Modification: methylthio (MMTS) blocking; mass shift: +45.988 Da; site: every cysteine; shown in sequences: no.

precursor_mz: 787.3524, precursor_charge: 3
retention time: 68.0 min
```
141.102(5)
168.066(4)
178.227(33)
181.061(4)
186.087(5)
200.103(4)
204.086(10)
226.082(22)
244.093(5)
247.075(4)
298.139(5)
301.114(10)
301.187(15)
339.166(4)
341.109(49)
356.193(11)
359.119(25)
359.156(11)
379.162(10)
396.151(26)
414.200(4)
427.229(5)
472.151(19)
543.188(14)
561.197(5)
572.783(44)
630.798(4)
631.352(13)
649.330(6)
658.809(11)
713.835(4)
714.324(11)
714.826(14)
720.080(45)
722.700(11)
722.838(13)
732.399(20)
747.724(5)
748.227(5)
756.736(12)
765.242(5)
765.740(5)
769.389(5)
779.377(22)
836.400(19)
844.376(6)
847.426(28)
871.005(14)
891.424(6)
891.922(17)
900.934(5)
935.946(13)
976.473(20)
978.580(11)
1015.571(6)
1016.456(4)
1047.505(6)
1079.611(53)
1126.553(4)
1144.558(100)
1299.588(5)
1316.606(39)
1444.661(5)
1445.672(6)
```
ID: ENDMAQNLQGDPAEDTSSRPGK
Confidence: confident, 99%
Could also be: nothing close
Formula: C93H150N30O40S
Calculated mass: 2359.0346 Da
Bond coverage: 15 of 21
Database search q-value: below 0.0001
Source protein: NUAK family SNF1-like kinase 2 (Nuak2, Q8BZN4)
Order taken from the database: E1-N2, G10-D11, S17-R19, P20-K22
Assigned peaks: 186.087 [internal QG], 200.103 [internal AQ], 226.082 [b2-H2O], 244.093 [b2], 247.075 [internal DM], 298.139 [internal PAE], 301.114 [internal QGD], 301.187 [y3], 341.109 [b3-H2O], 356.193 [internal QNL], 359.119 [b3], 414.200 [internal LQGD], 427.229 [internal AQNL], 472.151 [b4-H2O], 543.188 [b5-H2O], 561.197 [b5], 572.783 [y11 2+], 631.352 [y6], 658.809 [y13 2+], 713.835 [y14-H2O 2+], 714.324 [y14-NH3 2+], 714.826 [y14-NH3 2+ 13C], 722.838 [y14 2+], 732.399 [y7], 779.377 [y15 2+], 836.400 [y16 2+], 847.426 [y8], 891.424 [y17-H2O 2+], 891.922 [y17-NH3 2+], 935.946 [y18 2+], 976.473 [y9], 1047.505 [y10], 1126.553 [y11-H2O], 1144.558 [y11], 1299.588 [y13-NH3], 1316.606 [y13], 1444.661 [y14], 1445.672 [y14 13C]

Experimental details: The material is from Mus musculus. Recorded for this sample: strain: TSGFP trophoblast stem cell line; material: trophoblast stem cells; genotype: Tbl1x-3xFlag overexpression; treatment: PD0325901; dose: 3 µM; extract: anti-FLAG co-immunoprecipitation of nuclear extract, on-bead digest; method: Orbitrap Fusion Lumos. The enzyme used for digestion was trypsin. The peptide ions were fragmented by HCD.